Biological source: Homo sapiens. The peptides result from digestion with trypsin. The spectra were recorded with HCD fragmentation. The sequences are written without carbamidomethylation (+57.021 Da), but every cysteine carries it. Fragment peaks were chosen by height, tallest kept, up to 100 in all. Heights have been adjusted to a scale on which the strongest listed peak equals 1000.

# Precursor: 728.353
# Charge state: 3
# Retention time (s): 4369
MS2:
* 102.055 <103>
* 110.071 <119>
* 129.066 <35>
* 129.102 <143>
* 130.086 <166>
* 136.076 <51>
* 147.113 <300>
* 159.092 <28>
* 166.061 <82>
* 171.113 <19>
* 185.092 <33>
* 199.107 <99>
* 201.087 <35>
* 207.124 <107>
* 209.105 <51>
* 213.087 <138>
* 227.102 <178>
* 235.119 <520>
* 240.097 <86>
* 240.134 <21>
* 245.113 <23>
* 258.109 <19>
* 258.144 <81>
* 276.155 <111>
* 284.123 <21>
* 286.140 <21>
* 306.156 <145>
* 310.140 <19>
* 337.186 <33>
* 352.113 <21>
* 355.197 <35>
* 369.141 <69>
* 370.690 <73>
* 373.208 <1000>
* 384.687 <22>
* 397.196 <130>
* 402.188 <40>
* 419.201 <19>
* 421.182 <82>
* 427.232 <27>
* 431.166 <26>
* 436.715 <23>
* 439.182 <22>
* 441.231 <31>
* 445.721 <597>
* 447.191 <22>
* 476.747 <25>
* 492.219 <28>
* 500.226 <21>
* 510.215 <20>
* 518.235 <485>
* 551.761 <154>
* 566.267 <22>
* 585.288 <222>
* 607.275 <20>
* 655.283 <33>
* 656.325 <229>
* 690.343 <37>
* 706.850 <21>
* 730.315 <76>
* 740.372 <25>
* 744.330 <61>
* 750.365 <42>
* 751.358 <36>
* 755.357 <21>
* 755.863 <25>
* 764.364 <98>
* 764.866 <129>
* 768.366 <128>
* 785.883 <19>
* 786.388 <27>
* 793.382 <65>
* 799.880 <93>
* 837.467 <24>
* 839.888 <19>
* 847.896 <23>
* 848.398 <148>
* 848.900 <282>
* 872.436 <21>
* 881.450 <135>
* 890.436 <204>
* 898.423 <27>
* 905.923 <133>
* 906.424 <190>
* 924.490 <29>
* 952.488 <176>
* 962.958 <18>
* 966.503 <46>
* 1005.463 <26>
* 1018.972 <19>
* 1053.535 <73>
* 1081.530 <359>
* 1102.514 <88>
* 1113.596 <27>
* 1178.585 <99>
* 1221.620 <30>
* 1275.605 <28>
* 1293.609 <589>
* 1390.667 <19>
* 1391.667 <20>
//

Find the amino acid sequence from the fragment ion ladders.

Charge 3+ and m/z 728.353 put the neutral mass of the precursor at 2182.037 Da.

y ions read from the C-terminal end; the starting point is water plus a proton (19.018):
y1 147.113: +128.095 = K
y2 276.155: +129.042 = E
y3 373.208: +97.053 = P
y5 585.288: +212.080 = a mass that would fit D + P
y6 656.325: +71.037 = A
y7 793.382: +137.057 = H
y8 890.436: +97.054 = P
y9 1005.463: +115.027 = D
y10 1102.514: +97.051 = P
Last y -> MH+ (whole peptide): 1080.53 = a stretch of undetermined residues

b ions in order from the N-terminus, measured from a proton (1.007):
b ion 492.219: +491.212 = a stretch of undetermined residues
b ion 655.283: +163.064 = Y
b ion 768.366: +113.083 = L/I
b ion 881.450: +113.084 = L/I
b ion 952.488: +71.038 = A
b ion 1081.530: +129.042 = E
b ion 1178.585: +97.055 = P
b ion 1293.609: +115.024 = D
b ion 1390.667: +97.058 = P

What the steps support is [gap 491.212]YLLAEPDPHA[gap 212.080]PEK; they leave the rest open. Leu and Ile weigh the same, so both are written L.

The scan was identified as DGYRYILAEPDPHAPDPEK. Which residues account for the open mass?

Gap 491.212 -> DGYR (491.213)
Gap 212.080 -> PD (212.080)
Peptide mass: 2182.033 Da (calculated).

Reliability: 99%
Identified fragments:
102.055,Imm-E
110.071,Imm-H
129.102,y1-H2O
130.086,y1-NH3
136.076,Imm-Y
147.113,y1
185.092,int(PD-CO)
199.107,int(EP-CO)
201.087,int(AE)
207.124,int(PH-CO)
209.105,int(HA)
213.087,int(PD)
227.102,int(EP)
235.119,int(PH)
258.144,y2-H2O
276.155,y2
284.123,int(APD)
306.156,int(PHA)
310.140,int(PDP)
355.197,y3-H2O
373.208,y3
384.687,b6++
397.196,y7++
421.182,int(DPHA)
436.715,y8-H2O++
439.182,int(EPDP)
441.231,b7++
445.721,y8++
476.747,b8++
492.219,b4
518.235,int(PDPHA)
551.761,y10++
585.288,y5
607.275,y11-H2O++
655.283,b5
656.325,y6
740.372,a6
755.357,b13-H2O++
755.863,b13-H2O++ iso1
764.364,b13++
764.866,b13++ iso1
768.366,b6
793.382,y7
799.880,b14++
839.888,b15-NH3++
881.450,b7
890.436,y8
905.923,b16++
906.424,b16++ iso1
924.490,a8
952.488,b8
1005.463,y9
1018.972,b18++
1053.535,a9
1081.530,b9
1102.514,y10
1178.585,b10
1275.605,b11-H2O
1293.609,b11
1390.667,b12
1391.667,b12 iso1